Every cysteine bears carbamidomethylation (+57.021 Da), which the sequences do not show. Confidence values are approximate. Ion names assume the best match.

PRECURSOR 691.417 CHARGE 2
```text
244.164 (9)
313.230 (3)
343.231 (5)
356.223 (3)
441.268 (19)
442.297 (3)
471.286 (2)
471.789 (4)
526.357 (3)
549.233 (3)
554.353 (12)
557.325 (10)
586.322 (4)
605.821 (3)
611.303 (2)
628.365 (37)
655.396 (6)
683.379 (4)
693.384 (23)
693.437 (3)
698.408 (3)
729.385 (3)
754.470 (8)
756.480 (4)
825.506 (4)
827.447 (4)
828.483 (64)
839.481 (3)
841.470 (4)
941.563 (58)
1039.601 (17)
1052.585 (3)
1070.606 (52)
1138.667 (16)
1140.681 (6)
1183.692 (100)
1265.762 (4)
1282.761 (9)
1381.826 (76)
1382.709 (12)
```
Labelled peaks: 244.164 y2; 343.231 y3; 441.268 b4; 442.297 y4; 471.286 y8++; 526.357 a5; 554.353 b5; 557.325 y5; 628.365 y6; 754.470 b6; 825.506 b7; 828.483 y7; 941.563 y8; 1039.601 b9; 1052.585 y9-H2O; 1070.606 y9; 1138.667 b10; 1183.692 y10; 1282.761 y11; 1381.826 p
Likeliest peptide: VVLELK(lac)ADVVPK
Reliability: 90%
PTMs: lactylation on K6 | Elemental formula: C64H112N14O19 | Share of listed intensity explained: 84% | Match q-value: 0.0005 | Protein: Peptidyl-prolyl cis-trans isomerase F, mitochondrial (Ppif, Q99KR7) | Taxon: Mus musculus

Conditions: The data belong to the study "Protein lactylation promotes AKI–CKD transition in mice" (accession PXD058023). The sample analysed here came from Mus musculus. The sample: material: kidney. Protein cleavage by trypsin. For these measurements the instrument was timsTOF Pro. Fragment m/z values are singly charged equivalents where a charge could be assigned, and as recorded otherwise.